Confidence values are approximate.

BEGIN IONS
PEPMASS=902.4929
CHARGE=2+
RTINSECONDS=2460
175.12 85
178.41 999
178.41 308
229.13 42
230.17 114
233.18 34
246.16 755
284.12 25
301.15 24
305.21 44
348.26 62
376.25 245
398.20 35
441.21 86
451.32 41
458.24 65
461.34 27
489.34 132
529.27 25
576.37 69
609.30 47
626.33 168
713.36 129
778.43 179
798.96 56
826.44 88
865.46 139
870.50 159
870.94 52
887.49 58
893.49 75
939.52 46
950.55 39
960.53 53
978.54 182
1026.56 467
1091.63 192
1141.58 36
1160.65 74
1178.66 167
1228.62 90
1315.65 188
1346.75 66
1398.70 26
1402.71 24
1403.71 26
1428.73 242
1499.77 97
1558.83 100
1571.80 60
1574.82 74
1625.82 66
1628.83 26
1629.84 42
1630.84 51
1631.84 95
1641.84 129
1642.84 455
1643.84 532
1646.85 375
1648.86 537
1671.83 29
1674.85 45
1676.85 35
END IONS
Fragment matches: 175.12 [y1 +R] | 246.16 [y2 +A] | 458.24 [y4 +PD] | 529.27 [y5 +A] | 626.33 [y6 +P] | 713.36 [y7 +S] | 826.44 [y8 +L] | 939.52 [y9 +I] | 1026.56 [y10 +S] | 1141.58 [y11 +D] | 1228.62 [y12 +S] | 1315.65 [y13 +S] | 1428.73 [y14 +L] | 376.25 [b1 +[TMTpro]-A] | 489.34 [b2 +L] | 576.37 [b3 +S] | 778.43 [b5 +SD] | 865.46 [b6 +S] | 978.54 [b7 +I] | 1091.63 [b8 +L] | 1178.66 [b9 +S] | 1346.75 [b11 +PA] | 1558.83 [b13 +PD] | 229.13 [y2-NH3] | 441.21 [y4-NH3] | 609.30 [y6-NH3] | 960.53 [b7-H2O] | 1160.65 [b9-H2O] | 348.26 [a1] | 461.34 [a2] | 950.55 [a7] | 893.49 [p-H2O++] | 284.12 [internal APD] | 305.21 [intact tag]
Assignment: [TMTpro]-ALSSDSILSPAPDAR 0.99
Theoretical neutral mass: 1802.9699 Da | Precursor mass error: +0.8 ppm | Matched intensity: 49% | Bond coverage: 13 of 14 | Protein match: Mitotic interactor and substrate of PLK1 (MISP, Q8IVT2) | Protein positions: 392-406 | Protein's organism: Homo sapiens | Measured neutral mass: 1802.971 Da | Order not shown by the fragments: P12-D13

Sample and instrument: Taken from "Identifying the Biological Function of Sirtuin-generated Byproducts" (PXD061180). In terms of species, the sample is from Homo sapiens. The sample: strain: HCT116; material: cell lysate; extract: soluble fraction after 48-58 °C heat gradient; multiplexed treatments: water control, O-acetyl-ADP-ribose, ADP-ribose, nicotinamide, NAD, AMP (1 mM each). Protein cleavage by trypsin. Instrument: Orbitrap Fusion Lumos, HCD.